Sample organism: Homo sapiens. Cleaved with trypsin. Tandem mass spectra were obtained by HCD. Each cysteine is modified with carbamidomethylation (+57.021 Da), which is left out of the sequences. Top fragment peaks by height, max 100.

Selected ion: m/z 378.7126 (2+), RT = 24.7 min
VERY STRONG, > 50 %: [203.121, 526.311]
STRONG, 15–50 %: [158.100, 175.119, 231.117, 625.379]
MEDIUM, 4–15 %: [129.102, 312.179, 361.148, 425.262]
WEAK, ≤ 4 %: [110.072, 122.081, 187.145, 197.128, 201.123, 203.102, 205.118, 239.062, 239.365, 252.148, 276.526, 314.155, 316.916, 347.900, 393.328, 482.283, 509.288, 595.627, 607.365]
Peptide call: MVTLHR
Confidence: 99%
Molecular formula: C32H57N11O8S
Calculated mass: 755.4112 Da
Explained intensity: 82%
Bonds covered: 5 of 5
Neutral mass: 755.411 Da
Order taken from the database: none
Peak assignments: Imm-H = 110.07, y1 = 175.12, int VT = 201.12, a2 = 203.12, b2 = 231.12, y2 = 312.18, b3-H2O = 314.16, y3 = 425.26, y4-NH3 = 509.29, y4 = 526.31, y5-H2O = 607.37, y5 = 625.38